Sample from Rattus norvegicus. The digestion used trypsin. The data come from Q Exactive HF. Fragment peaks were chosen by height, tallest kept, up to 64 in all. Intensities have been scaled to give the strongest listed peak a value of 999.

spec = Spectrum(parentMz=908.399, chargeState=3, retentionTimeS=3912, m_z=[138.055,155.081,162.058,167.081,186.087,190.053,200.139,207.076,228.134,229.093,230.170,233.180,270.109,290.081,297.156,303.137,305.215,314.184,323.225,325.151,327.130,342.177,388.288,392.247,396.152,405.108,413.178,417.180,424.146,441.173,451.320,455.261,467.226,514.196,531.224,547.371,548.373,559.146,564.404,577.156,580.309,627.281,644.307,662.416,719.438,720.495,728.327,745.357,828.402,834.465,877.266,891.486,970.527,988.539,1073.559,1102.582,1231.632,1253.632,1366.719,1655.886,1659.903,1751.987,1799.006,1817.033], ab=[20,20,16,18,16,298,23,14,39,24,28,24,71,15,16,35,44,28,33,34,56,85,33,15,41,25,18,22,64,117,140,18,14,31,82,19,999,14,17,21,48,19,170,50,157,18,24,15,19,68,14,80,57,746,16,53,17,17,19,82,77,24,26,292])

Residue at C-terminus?
That is lysine (K).

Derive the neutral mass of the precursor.
2722.175 Da, where the mass equals 3 times (m/z − 1.00728).

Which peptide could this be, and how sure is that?
[+42.0106]-M[+15.9949]LNNLTDC[+57.0215]EDGDGGANPGDGNPK[+304.2071] - secure

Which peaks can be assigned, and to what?
155.081,int PG
162.058,a1
186.087,int AN
190.053,b1
200.139,int LN-CO
228.134,int LN
229.093,int NN
270.109,int PGD
290.081,int C[+57.0215]E
303.137,b2
305.215,whole tag
327.130,int PGDG
342.177,int LNN
405.108,int DC[+57.0215]E
417.180,b3
441.173,int PGDGN
451.320,y1
455.261,int LNNL
467.226,b4-CH4SO
514.196,b4-NH3
531.224,b4
548.373,y2
580.309,b5-CH4SO
627.281,b5-NH3
644.307,b5
662.416,y3
719.438,y4
728.327,b6-NH3
745.357,b6
834.465,y5
891.486,y6
970.527,y7-H2O
988.539,y7
1102.582,y8

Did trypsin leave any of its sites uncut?
No, none.